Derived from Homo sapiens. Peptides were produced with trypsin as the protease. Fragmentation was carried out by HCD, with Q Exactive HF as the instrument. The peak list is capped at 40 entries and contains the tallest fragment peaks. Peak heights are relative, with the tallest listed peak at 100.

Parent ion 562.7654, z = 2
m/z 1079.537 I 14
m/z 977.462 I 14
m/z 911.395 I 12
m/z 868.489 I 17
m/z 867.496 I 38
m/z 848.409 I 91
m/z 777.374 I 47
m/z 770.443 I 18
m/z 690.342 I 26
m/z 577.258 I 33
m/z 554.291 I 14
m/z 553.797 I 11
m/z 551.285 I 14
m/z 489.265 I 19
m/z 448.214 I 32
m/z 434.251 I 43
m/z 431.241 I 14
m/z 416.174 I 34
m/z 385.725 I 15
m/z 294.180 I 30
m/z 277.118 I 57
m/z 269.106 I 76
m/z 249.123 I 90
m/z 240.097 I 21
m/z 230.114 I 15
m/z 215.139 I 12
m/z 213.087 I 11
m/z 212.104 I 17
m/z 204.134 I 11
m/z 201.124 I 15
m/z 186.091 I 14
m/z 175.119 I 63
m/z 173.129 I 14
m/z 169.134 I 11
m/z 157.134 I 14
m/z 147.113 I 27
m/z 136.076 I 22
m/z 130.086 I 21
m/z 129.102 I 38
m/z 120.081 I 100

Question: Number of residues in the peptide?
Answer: 10 residues in total.

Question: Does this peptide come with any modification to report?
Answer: Negative.

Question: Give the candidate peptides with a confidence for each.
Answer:
1. FEASIETGDR, confident

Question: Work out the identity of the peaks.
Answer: y_1 = 175.119; y_4 = 448.214; y_5 = 577.258; y_6 = 690.342; y_7 = 777.374; y_8 = 848.409; y_9 = 977.462; b_2 = 277.118; a_2 = 249.123; internal SI-CO = 173.129; internal SI = 201.124; immonium F = 120.081

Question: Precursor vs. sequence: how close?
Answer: Theoretical m/z 562.7646; mass error +1.5 ppm.